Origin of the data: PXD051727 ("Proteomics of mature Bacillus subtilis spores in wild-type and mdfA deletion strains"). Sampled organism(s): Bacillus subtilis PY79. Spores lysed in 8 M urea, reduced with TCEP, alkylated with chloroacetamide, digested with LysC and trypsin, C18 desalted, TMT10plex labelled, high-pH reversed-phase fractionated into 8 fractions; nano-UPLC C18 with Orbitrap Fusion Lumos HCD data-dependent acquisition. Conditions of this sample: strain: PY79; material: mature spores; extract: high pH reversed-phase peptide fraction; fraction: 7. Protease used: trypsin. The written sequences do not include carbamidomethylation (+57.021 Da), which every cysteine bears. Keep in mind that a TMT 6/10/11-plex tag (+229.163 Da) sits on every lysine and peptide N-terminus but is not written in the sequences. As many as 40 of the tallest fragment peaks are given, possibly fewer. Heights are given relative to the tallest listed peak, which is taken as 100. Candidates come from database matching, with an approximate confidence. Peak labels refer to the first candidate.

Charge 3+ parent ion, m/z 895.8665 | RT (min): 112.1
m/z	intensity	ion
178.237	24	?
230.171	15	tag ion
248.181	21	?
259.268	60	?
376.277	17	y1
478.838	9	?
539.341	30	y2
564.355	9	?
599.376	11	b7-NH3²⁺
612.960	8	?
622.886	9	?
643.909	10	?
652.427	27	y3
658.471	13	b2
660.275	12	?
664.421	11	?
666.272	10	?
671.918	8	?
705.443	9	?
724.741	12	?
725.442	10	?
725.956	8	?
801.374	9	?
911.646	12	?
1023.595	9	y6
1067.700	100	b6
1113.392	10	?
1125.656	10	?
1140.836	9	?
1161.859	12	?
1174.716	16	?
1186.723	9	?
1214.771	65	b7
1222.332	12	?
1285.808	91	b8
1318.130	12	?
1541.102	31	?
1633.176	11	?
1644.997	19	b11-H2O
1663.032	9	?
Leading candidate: KALPAQFAYITEELLYK [99%]
PTMs: only the fixed ones
Molecular formula: C120[13C]12H208N23[15N]3O32
Monoisotopic mass: 2684.5762 Da
Mass error: +0.6 ppm
Intensity explained: 50%
Backbone bonds with an ion: 8 of 16
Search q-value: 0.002
Protein: Fructose-1,6-bisphosphatase class 3 (fbp, Q45597)
Precursor neutral mass: 2684.578 Da
Order not fixed by the main ion series: K1-A2, L3-Q6, Y9-T11, E12-L14